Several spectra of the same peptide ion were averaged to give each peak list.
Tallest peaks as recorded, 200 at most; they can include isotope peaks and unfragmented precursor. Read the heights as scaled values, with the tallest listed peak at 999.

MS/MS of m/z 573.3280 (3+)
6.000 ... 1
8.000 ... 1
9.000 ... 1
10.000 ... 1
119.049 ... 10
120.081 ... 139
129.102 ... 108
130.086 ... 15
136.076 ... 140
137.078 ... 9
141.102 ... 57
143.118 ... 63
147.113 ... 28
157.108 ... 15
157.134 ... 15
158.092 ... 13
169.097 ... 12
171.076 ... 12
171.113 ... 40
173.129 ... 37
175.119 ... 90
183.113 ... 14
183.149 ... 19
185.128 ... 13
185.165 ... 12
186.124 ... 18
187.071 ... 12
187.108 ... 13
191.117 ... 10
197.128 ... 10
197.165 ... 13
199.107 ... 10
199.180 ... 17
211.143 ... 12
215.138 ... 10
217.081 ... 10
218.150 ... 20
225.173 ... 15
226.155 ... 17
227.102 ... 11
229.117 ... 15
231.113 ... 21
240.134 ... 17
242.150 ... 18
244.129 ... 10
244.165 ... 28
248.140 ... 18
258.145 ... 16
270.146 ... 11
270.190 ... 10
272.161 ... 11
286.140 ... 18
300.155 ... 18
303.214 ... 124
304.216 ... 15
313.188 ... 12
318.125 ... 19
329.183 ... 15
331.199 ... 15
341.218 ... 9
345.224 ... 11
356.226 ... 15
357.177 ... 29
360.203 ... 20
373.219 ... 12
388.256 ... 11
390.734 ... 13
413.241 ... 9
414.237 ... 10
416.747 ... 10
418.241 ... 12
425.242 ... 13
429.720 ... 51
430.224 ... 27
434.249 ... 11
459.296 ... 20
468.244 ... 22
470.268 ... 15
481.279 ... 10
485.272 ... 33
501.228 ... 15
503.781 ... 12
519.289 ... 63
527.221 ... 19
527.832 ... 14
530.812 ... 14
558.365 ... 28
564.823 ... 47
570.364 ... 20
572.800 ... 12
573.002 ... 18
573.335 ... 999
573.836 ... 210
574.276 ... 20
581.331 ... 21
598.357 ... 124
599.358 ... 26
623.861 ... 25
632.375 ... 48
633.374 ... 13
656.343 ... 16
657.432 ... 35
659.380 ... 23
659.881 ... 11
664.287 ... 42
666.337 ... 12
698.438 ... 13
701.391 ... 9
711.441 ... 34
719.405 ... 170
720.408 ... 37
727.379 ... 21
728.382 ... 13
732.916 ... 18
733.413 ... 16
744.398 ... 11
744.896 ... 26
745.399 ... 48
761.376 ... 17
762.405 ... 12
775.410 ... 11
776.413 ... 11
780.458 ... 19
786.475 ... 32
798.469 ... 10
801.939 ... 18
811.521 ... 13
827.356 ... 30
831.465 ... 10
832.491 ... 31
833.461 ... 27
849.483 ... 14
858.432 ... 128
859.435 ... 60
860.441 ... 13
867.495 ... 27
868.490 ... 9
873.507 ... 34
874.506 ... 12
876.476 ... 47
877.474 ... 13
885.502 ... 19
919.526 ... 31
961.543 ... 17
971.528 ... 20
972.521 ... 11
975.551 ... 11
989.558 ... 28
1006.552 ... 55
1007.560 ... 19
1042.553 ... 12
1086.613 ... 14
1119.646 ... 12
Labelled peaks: y1 +R (175.119), y2 +K (303.214), y3 +D (418.241), y4 +T (519.289), y5 +I (632.375), y6 +S (719.405), y6^2+ (360.203), y7 +L (832.491), y7^2+ (416.747), y8 +S (919.526), y9 +S (1006.552), y9^2+ (503.781), y10 +I (1119.646), b10 (1086.613), y1-H2O (157.108), y1-NH3 (158.092), y6-H2O (701.391), b4-H2O (468.244), b5-H2O (581.331), p^3+ (573.335), y2 isotope (304.216), y5 isotope (633.374), y6 isotope (720.408), y9 isotope (1007.560)
Possible peptides:
  KIDT(fo)IISSLSITDKR: tentative
  K(fo)IDTIISSLSITDKR: speculative
  (fo)-KIDTIISSLSITDKR: speculative

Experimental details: Source organism: Escherichia coli. Tandem mass spectra were obtained by HCD.